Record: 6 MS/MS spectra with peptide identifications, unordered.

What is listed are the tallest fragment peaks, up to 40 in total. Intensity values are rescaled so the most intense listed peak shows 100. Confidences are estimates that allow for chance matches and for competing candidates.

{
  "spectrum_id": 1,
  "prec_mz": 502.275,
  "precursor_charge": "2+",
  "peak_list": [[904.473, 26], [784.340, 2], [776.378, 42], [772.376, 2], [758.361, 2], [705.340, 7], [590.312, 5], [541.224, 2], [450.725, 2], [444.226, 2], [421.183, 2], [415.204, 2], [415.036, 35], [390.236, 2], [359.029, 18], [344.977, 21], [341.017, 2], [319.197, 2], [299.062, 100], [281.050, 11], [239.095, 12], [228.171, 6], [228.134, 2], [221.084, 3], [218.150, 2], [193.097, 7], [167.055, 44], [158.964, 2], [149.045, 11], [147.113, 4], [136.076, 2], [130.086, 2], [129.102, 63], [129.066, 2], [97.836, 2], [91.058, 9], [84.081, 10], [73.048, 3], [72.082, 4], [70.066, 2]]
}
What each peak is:
147.113 y1
218.150 y2
319.197 y3
390.236 y4
590.312 y6
705.340 y7
776.378 y8
904.473 y9
228.171 b2
129.102 y1-H2O
130.086 y1-NH3
758.361 y8-H2O
444.226 y9-NH3++
72.082 imm. V
84.081 imm. K-NH3
Leading candidate: VKADAEATAK
Estimated confidence: 99%
Modifications: none
Backbone bonds with an ion: 8 of 9
From protein: Protein involved in gliding motility SprD (SAMN05444388_108159, A0A1M5RII7)
Residues: 961-970
Protein's organism: Flavobacterium johnsoniae
Observed mass: 1002.535 Da

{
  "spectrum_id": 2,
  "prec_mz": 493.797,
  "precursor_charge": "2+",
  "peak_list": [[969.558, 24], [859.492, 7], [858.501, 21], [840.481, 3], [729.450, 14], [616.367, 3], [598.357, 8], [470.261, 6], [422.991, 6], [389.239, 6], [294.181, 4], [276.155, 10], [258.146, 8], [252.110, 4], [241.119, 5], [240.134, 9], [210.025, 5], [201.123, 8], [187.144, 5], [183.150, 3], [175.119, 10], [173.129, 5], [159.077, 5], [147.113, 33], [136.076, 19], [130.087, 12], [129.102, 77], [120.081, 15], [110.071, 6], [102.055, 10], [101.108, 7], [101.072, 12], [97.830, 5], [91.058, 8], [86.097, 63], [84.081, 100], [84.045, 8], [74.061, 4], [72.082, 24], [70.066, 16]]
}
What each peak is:
147.113 y1
276.155 y2
389.239 y3
616.367 y5
729.450 y6
858.501 y7
258.146 b2
598.357 b5
840.481 b7
129.102 y1-H2O
130.087 y1-NH3
240.134 b2-H2O
241.119 b2-NH3
101.108 a1
470.261 internal EINL
84.045 imm. E-H2O
84.081 imm. K-NH3
86.097 imm. L/I
102.055 imm. E
Leading candidate: KEINLLEK
Estimated confidence: 99%
Modifications: none
Backbone bonds with an ion: 6 of 7
From protein: Alpha-1,2-mannosidase, putative (SAMN05444388_12123, A0A1M5VYE6)
Residues: 489-496
Protein's organism: Flavobacterium johnsoniae
Observed mass: 985.579 Da

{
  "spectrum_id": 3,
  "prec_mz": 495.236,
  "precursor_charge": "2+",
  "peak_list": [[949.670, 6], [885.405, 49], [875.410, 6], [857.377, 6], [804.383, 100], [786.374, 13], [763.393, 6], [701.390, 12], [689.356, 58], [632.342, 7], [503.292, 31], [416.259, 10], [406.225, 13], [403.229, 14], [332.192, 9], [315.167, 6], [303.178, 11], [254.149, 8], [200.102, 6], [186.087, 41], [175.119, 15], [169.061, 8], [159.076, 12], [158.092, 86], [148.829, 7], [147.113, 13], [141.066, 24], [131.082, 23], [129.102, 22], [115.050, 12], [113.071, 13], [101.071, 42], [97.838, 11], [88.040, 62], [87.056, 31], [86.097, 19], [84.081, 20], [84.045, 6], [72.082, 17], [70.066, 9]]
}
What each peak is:
175.119 y1
303.178 y2
416.259 y3
503.292 y4
632.342 y5
689.356 y6
804.383 y7
875.410 y8
186.087 b2
786.374 y7-H2O
169.061 b2-NH3
87.056 a1
158.092 a2
84.045 imm. E-H2O
86.097 imm. L/I
88.040 imm. D
101.071 imm. Q
Leading candidate: NADGESLQR
Estimated confidence: 99%
Modifications: none
Backbone bonds with an ion: 8 of 8
From protein: DNA-directed RNA polymerase subunit beta' (rpoC, A5FIJ4)
Residues: 154-162
Protein's organism: Flavobacterium johnsoniae
Observed mass: 988.457 Da

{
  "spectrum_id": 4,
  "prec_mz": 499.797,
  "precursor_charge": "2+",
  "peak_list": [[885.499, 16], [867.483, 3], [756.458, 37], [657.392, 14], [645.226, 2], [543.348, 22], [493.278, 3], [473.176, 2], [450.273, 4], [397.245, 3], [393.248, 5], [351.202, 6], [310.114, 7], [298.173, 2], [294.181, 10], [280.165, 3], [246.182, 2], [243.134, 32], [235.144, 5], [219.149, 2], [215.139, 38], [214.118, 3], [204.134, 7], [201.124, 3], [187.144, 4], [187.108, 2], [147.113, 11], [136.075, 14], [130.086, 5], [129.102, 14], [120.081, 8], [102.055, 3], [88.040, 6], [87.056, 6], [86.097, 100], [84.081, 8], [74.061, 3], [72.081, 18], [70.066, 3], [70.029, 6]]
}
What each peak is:
147.113 y1
246.182 y2
543.348 y5
657.392 y6
756.458 y7
885.499 y8
243.134 b2
129.102 y1-H2O
130.086 y1-NH3
867.483 y8-H2O
215.139 a2
201.124 internal SI
214.118 internal VN
280.165 internal PSI-H2O
298.173 internal PSI
397.245 internal PSIV
70.066 imm. P
72.081 imm. V
84.081 imm. K-NH3
86.097 imm. L/I
87.056 imm. N
102.055 imm. E
Leading candidate: IEVNPSIVK
Estimated confidence: 99%
Modifications: none
Backbone bonds with an ion: 6 of 8
From protein: Nuclear transport factor 2 family protein (Fjoh_0994, A5FL92)
Residues: 72-80
Protein's organism: Flavobacterium johnsoniae
Observed mass: 997.579 Da

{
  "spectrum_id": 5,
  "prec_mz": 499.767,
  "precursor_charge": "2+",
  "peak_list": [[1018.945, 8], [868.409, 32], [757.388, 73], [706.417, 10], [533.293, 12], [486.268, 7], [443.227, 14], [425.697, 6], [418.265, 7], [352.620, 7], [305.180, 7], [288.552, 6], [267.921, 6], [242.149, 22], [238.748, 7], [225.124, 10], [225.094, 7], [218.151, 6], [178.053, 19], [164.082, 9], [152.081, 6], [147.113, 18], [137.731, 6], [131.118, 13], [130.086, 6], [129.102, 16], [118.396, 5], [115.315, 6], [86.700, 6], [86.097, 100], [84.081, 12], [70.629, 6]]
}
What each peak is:
147.113 y1
218.151 y2
305.180 y3
418.265 y4
533.293 y5
757.388 y7
443.227 y8++
242.149 b2
129.102 y1-H2O
130.086 y1-NH3
868.409 y8-NH3
225.124 b2-NH3
84.081 imm. K-NH3
86.097 imm. L/I
Leading candidate: IQSHDISAK
Estimated confidence: 99%
Modifications: none
Backbone bonds with an ion: 7 of 8
From protein: Translation initiation factor IF-2 (infB, A5FJF9)
Residues: 594-602
Protein's organism: Flavobacterium johnsoniae
Observed mass: 997.519 Da

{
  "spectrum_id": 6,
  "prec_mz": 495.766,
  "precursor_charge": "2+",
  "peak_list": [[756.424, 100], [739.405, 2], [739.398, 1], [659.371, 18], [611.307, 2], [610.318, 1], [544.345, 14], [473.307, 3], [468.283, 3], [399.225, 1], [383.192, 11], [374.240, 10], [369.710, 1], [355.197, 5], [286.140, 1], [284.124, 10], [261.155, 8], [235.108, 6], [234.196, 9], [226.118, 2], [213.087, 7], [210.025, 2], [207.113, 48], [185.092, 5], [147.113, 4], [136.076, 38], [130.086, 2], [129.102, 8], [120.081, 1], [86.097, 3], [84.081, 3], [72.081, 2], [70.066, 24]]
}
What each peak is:
147.113 y1
261.155 y2
374.240 y3
473.307 y4
544.345 y5
659.371 y6
756.424 y7
235.108 b2
129.102 y1-H2O
130.086 y1-NH3
739.398 y7-NH3
369.710 y7-H2O++
207.113 a2
185.092 internal PD-CO
213.087 internal PD
284.124 internal PDA
286.140 internal DAV
383.192 internal PDAV
399.225 internal DAVL
610.318 internal PDAVLN
70.066 imm. P
72.081 imm. V
84.081 imm. K-NH3
86.097 imm. L/I
136.076 imm. Y
Leading candidate: AYPDAVLNK
Estimated confidence: 99%
Modifications: none
Backbone bonds with an ion: 7 of 8
Observed mass: 989.517 Da

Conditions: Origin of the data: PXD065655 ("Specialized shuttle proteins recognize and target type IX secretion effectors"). Organism(s): Flavobacterium johnsoniae. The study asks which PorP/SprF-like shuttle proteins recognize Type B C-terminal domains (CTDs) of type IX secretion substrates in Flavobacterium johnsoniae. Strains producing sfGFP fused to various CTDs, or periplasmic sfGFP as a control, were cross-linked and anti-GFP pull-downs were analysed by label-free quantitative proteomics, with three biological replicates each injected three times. The sample: strain: CJ1827 (streptomycin-resistant derivative of ATCC 17061); material: cell lysate; medium: Casitone Yeast Extract (CYE); extract: anti-GFP co-immunoprecipitation after DSSO cross-linking. The proteins underwent trypsin digestion. Measurements were performed with Q Exactive Plus as the instrument. Charge deconvolution was applied to those fragments whose charge was readable.